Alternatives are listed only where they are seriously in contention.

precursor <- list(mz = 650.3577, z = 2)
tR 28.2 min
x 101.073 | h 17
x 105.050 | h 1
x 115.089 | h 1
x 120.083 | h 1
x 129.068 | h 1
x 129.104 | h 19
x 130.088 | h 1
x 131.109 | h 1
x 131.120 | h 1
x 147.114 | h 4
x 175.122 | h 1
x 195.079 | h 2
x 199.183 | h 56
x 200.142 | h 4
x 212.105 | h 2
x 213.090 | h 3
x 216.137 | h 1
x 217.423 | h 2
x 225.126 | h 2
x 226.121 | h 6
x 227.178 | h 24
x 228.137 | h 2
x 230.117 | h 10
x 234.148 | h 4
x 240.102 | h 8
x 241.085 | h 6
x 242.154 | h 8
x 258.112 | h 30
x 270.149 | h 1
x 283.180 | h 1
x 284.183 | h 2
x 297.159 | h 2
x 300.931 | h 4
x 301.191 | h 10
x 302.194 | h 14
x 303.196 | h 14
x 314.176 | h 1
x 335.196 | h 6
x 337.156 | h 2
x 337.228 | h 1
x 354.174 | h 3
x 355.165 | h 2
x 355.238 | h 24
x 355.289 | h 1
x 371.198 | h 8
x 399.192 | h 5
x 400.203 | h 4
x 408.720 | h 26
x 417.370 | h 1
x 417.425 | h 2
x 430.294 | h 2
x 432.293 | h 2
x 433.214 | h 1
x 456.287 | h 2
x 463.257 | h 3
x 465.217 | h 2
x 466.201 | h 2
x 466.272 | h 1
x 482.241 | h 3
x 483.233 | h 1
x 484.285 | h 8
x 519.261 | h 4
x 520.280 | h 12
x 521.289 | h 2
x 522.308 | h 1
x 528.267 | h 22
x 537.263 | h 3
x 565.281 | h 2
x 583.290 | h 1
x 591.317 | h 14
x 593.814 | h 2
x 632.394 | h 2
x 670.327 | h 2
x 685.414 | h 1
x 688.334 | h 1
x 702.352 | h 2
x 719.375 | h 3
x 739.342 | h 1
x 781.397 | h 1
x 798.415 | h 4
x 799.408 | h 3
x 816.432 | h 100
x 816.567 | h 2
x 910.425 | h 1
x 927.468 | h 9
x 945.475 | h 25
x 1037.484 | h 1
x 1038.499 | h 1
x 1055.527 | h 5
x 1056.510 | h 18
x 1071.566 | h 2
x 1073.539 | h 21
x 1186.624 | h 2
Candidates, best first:
1. IIQEPQAGQTSK (0.99)
PTMs: none
Theoretical neutral mass: 1298.6830 Da
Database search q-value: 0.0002
From protein: Homoserine dehydrogenase (RAK27_07405, A0AAW9K2F8)
Position in protein: 380-391
Neutral mass: 1298.701 Da
Residues the ladder does not order: none
Interpreted peaks:
ion	m/z
immonium Q	101.073
internal-AG	129.068
y1-H2O	129.104
y1-NH3	130.088
y1	147.114
a2	199.183
internal-QT-H2O	212.105
y2-H2O	216.137
internal-PQ	226.121
b2	227.178
internal-QT	230.117
y2	234.148
internal-QE-H2O	240.102
internal-IQ	242.154
internal-QE	258.112
internal-PQA	297.159
y3	335.196
internal-QEP-H2O	337.156
b3-H2O	337.228
internal-QEP	355.165
b3	355.238
internal-IQE	371.198
y8-NH3++	400.203
y8++	408.720
a4	456.287
y4	463.257
b4-H2O	466.272
internal-PQAGQ	482.241
b4	484.285
y5	520.280
y10-H2O++	528.267
internal-PQAGQT	583.290
y6	591.317
y11++	593.814
y7-NH3	702.352
y7	719.375
y8-H2O	798.415
y8-NH3	799.408
y8	816.432
y9-H2O	927.468
y9	945.475
y10-H2O	1055.527
y10-NH3	1056.510
y10	1073.539
y11	1186.624

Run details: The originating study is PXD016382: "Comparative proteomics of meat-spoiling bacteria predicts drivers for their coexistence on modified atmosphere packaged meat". Recorded for this sample: material: bacterial cells; medium: meat simulation medium; time: exponential growth phase. Peptides were generated by digestion with trypsin. Instrument used: Q Exactive HF-X. Fragmentation used: HCD.